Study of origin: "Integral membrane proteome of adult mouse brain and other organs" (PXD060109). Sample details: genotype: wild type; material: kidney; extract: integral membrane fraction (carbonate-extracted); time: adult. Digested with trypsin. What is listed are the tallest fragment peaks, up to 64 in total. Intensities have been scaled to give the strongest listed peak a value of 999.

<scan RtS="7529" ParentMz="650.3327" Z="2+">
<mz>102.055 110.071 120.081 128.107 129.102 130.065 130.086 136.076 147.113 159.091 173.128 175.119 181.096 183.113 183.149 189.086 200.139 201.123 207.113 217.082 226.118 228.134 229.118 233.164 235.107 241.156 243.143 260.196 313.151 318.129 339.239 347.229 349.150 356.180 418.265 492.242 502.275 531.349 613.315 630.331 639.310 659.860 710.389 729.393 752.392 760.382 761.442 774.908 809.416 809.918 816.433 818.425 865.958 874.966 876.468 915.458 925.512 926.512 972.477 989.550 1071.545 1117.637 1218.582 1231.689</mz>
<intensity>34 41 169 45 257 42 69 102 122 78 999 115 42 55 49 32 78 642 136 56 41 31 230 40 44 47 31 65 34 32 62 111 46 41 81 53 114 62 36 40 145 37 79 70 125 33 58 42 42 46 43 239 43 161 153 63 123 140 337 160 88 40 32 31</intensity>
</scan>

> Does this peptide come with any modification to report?
No, there is none to report.

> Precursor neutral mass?
It is 1298.651 Da, since (m/z − 1.00728) × 2 gives that value.

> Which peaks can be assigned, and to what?
| m/z | ion |
|---|---|
| 175.119 | y1 +R |
| 492.242 | y4 +TTD |
| 639.310 | y5 +F |
| 752.392 | y6 +I |
| 915.458 | y7 +Y |
| 972.477 | y8 +G |
| 1071.545 | y9 +V |
| 229.118 | b2 +DL |
| 201.123 | a2 |
| 318.129 | internal TTD |
| 120.081 | imm(F) |
| 136.076 | imm(Y) |

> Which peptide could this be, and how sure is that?
- DLVGYIFTTDR (0.99)
Probable second peptide in the scan: SIISETSNKIDTEIASLK (3+, m/z 650.35): y1 147.113, y2 260.196, y3 347.229, y4 418.265, y5 531.349, y7 761.442, y8 876.468, y9 989.550, y11 1231.689